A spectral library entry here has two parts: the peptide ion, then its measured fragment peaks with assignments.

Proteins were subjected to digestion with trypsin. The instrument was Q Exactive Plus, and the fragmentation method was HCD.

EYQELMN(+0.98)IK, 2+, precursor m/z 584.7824
[136.076, 999] <imm Y>
[247.107, 785]
[120.081, 675]
[129.102, 650] <y1-H2O>
[265.118, 528] <a2>
[147.113, 506] <y1>
[102.055, 493] <a1>
[260.197, 477] <y2>
[619.349, 349] <y5>
[175.119, 311]
[506.266, 307] <y4>
[588.311, 275]
[110.071, 271]
[130.086, 259] <y1-NH3>
[375.223, 255] <y3>
[173.128, 239]
[573.308, 237]
[876.450, 223] <y7>
[244.166, 189]
[215.139, 187]
[275.102, 170] <b2-H2O>
[240.098, 164] <int QE-H2O>
[730.379, 158] <y6-H2O>
[101.071, 154] <imm Q>
[104.053, 154] <imm M>
[201.123, 152]
[258.108, 150] <int QE>
[185.164, 147]
[129.066, 130]
[404.143, 124] <b3-NH3>
[199.181, 120]
[228.133, 118]
[747.408, 114]
[174.160, 111]
[360.157, 105] <int LMN(+0.98)>
[159.091, 97]
[157.133, 96]
[227.175, 94]
[183.149, 92]
[185.129, 86]
[185.092, 85]
[421.170, 84] <b3>
[841.403, 84]
[173.092, 84]
[211.144, 84]
[858.435, 83] <y7-H2O>
[315.202, 77]
[207.112, 77]
[515.299, 76]
[187.144, 75]
[143.118, 73]
[293.112, 72] <b2>
[197.129, 72]
[353.182, 68]
[716.369, 66]
[217.136, 65] <int LM-CO>
[169.134, 64]
[247.077, 64]
[219.149, 63]
[294.659, 63]
[158.093, 61]
[245.131, 61] <int LM>
[119.049, 59]
[157.097, 58]
How sure: 0.99